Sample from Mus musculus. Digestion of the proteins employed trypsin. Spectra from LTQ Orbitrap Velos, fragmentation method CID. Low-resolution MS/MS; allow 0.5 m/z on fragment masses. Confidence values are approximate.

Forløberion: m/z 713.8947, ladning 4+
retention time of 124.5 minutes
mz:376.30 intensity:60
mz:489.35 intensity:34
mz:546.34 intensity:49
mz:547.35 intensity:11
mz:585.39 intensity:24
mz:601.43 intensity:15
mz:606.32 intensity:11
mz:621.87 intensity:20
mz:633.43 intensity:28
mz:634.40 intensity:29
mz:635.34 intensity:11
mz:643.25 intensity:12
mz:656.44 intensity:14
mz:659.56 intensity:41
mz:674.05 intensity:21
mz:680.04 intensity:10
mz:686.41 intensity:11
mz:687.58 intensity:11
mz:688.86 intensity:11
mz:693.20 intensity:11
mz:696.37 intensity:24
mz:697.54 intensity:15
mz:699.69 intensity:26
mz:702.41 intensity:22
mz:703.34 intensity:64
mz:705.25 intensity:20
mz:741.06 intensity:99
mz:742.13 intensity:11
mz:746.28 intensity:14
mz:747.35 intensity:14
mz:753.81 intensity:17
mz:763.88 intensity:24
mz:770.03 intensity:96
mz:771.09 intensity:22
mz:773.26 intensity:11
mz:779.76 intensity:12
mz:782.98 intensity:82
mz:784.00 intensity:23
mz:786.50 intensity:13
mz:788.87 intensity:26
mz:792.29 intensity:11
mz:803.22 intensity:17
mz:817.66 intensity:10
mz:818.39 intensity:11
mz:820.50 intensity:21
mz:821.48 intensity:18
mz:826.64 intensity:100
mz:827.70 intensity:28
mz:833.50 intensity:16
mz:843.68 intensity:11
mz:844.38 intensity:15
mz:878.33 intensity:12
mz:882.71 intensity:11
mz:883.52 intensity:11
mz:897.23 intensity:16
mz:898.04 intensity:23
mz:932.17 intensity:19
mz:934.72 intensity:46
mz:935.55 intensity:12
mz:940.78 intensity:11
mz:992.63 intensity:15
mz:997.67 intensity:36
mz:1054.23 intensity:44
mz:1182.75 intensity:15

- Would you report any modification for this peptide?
  Yes, this peptide has a TMT 6/10/11-plex tag on the N-terminus and a TMT 6/10/11-plex tag on K21.

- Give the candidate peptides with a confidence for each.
  [TMT6plex]-TELTWEEERDFGASLLLSGLK[TMT6plex] (confidence 99%)

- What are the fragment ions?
  376.30,y1
489.35,y2
546.34,y3
547.35,y3 isotope
633.43,y4
702.41,b9 2+
833.50,b11 2+
997.67,b15 2+
1054.23,b16 2+
1182.75,b19 2+

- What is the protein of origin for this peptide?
  Small ribosomal subunit protein mS27 (Mrps27, Q8BK72), residues 194 to 214.